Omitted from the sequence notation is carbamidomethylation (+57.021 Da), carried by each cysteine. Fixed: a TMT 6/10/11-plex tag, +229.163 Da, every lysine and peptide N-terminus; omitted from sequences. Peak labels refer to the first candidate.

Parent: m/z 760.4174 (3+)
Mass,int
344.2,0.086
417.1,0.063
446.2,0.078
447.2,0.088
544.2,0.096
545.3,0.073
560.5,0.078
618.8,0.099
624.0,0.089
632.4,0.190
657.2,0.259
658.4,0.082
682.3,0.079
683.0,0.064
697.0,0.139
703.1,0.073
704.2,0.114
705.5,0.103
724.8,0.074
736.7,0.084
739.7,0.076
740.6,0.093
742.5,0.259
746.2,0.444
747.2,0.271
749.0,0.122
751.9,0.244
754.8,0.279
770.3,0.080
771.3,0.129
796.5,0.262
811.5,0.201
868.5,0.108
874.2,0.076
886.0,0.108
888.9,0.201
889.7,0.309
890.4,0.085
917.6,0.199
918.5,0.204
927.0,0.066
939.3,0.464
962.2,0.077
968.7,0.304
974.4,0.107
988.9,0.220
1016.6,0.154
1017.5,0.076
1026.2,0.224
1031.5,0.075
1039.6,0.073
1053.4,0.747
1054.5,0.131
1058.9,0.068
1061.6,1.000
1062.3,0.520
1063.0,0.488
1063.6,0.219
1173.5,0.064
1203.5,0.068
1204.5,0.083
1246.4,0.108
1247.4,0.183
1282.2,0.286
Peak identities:
* 632.4 = y10 2+
* 682.3 = y11 2+
* 868.5 = y14 2+
* 918.5 = y15 2+
* 968.7 = y16 2+
* 344.2 = b1
* 544.2 = b3
* 917.6 = b6
* 1016.6 = b7
* 796.5 = b12 2+
* 889.7 = b13 2+
* 939.3 = b14 2+
* 988.9 = b15 2+
* 1053.4 = b16 2+
* 751.9 = b11-H2O 2+
* 742.5 = y6-NH3 or a5
* 1017.5 = b7 isotope
Peptide matches: {"NTVILFVPQQEAWVVER + a sodium ion in place of a proton (+21.982 Da) (site open)": "40%"}
Precursor neutral mass: 2278.230 Da

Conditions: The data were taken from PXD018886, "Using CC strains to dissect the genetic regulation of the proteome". Organism(s): Mus musculus. Experimental condition: material: liver; strain: Collaborative Cross inbred strains (mixed); mixed: 10 Collaborative Cross mice of both sexes plus pooled reference channel. For digestion, trypsin was used. Spectra were recorded on Orbitrap Fusion Lumos using CID fragmentation. MS2 resolution: low (0.5 m/z tolerance).